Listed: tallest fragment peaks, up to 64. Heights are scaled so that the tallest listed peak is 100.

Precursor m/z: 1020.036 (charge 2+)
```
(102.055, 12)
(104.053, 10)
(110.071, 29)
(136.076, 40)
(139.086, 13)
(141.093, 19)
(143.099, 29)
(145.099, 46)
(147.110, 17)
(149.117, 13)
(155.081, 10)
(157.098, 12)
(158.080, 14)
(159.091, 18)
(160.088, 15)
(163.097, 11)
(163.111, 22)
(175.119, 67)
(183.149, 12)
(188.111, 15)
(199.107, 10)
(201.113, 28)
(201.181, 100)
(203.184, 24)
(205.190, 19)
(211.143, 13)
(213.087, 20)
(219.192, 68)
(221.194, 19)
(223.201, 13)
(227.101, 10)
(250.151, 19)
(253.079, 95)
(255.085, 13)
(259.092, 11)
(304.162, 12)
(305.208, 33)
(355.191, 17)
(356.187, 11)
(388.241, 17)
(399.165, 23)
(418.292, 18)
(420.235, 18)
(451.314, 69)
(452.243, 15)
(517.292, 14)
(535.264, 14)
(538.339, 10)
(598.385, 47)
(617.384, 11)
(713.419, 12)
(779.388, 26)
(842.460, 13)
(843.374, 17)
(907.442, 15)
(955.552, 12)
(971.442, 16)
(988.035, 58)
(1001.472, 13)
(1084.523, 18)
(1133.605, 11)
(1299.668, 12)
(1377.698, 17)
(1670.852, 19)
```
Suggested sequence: [iTRAQ8plex]-M[Oxidation]EFDQLIEDFK[iTRAQ8plex], 0.99
Formula: C78[13C]14H143N19[15N]2O28S; Calculated monoisotopic mass: 2038.0543 Da; Cleavages seen: 8 of 10; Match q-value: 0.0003; Observed mass: 2038.057 Da; Order taken from the database: E2-D4
Annotation:
y1	451.31
y2	598.39
y3	713.42
y4	842.46
y5	955.55
b1	452.24
b4	843.37
b5	971.44
b6	1084.52
b2-CH4SO	517.29
b4-CH4SO	779.39
b5-CH4SO	907.44
b7-CH4SO	1133.61
p-CH4SO(2+)	988.04
imm. E	102.06
imm. M	104.05

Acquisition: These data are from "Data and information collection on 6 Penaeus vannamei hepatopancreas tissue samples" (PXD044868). Species: Penaeus vannamei. Digestion enzyme: trypsin. For these measurements the instrument was Q Exactive HF.